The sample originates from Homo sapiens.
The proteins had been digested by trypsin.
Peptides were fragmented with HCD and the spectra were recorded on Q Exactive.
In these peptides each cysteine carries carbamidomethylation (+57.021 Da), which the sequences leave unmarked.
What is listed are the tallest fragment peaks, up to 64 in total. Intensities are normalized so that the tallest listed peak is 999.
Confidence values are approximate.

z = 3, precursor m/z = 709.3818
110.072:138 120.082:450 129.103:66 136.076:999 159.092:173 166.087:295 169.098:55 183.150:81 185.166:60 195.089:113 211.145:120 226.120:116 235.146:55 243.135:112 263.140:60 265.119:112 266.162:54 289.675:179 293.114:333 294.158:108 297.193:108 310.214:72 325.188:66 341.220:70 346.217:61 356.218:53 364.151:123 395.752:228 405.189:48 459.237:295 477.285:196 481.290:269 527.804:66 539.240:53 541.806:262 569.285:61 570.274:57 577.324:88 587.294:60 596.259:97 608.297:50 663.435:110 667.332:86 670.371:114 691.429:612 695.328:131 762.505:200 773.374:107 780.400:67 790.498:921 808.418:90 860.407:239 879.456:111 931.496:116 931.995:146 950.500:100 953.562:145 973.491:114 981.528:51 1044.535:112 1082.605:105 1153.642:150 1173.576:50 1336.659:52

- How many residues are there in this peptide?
  19 residues in total.

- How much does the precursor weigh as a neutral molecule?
  2125.124 Da. Working: subtract the proton mass 1.00728 from the m/z, then multiply by 3.

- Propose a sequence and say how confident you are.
  - RPAGVPLVYEALSWQHGVF (prob. 0.99)

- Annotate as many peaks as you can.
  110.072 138 imm H
120.082 450 imm F
129.103 66 unknown
136.076 999 imm Y
159.092 173 imm W
166.087 295 y1
169.098 55 int. PA
183.150 81 int. PL-CO
185.166 60 unknown
195.089 113 int. HG
211.145 120 int. PL
226.120 116 int. PAG
235.146 55 int. VY-CO
243.135 112 unknown
263.140 60 int. VY
265.119 112 int. YE-CO
266.162 54 unknown
289.675 179 b6^2
293.114 333 int. YE
294.158 108 int. HGV
297.193 108 unknown
310.214 72 int. VPL
325.188 66 int. PAGV
341.220 70 unknown
346.217 61 b7^2
356.218 53 unknown
364.151 123 int. YEA
395.752 228 b8^2
405.189 48 unknown
459.237 295 y4
477.285 196 b9^2
481.290 269 b5
527.804 66 unknown
539.240 53 int. SWQH
541.806 262 b10^2
569.285 61 unknown
570.274 57 y5-NH3
577.324 88 b11^2
587.294 60 y5
596.259 97 unknown
608.297 50 unknown
663.435 110 a7
667.332 86 unknown
670.371 114 unknown
691.429 612 b7
695.328 131 unknown
762.505 200 a8
773.374 107 y6
780.400 67 unknown
790.498 921 b8
808.418 90 unknown
860.407 239 y7
879.456 111 unknown
931.496 116 b17^2
931.995 146 b17^2+i
950.500 100 unknown
953.562 145 b9
973.491 114 y8
981.528 51 unknown
1044.535 112 y9
1082.605 105 b10
1153.642 150 b11
1173.576 50 y10
1336.659 52 unknown

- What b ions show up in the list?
  b5, b6, b7, b8, b9, b10, b11 and b17.